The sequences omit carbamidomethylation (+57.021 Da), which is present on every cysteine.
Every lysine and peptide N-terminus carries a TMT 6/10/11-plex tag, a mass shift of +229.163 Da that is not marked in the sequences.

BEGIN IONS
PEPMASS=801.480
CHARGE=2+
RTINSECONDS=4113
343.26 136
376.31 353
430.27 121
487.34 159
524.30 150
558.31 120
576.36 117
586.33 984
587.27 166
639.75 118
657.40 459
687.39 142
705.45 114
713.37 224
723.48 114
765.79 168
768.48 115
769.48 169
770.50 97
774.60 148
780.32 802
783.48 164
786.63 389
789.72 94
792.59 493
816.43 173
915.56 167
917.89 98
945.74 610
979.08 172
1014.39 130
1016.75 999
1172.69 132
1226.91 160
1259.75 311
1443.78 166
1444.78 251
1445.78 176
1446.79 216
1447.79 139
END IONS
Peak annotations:
ion	m/z
y1 +K	376.31
y4 +APL	657.40
y5 +E	786.63
y6 +E	915.56
y7 +T	1016.75
y9 +GV	1172.69
y10 +S	1259.75
b1 +L	343.26
b2 +S	430.27
b3 +G	487.34
b5 +VT	687.39
b6 +E	816.43
b7 +E	945.74
b10 +APL	1226.91
y5-H2O	768.48
y5-NH3	769.48
a4 or y8++	558.31
b4 or y3	586.33
precursor-H2O++	792.59
y5-NH3 13C	770.50
Candidates, best first:
  LSGVTEEAPLK [0.99]
PTMs: only the fixed ones
Calculated mass: 1600.9442 Da
Intensity explained: 63%
Bonds covered: 8 of 10
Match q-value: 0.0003
Protein: Alpha-1-antitrypsin (SERPINA1, P01009)
Location: 342-352
Organism: Homo sapiens
Peptide ends: one end was not made by the enzyme

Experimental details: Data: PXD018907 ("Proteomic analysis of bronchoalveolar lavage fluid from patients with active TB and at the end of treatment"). Biological source: Homo sapiens. Recorded for this sample: material: bronchoalveolar lavage fluid supernatant; mixed groups: active TB pretreatment and end of treatment in one TMT set; extract: albumin and IgG depleted, C18 StageTip fractionated peptides; fraction: fraction 5. The proteins were cleaved with trypsin. Spectra were recorded on Orbitrap Fusion Lumos using CID fragmentation. The fragment scans are low resolution (about ±0.5 m/z).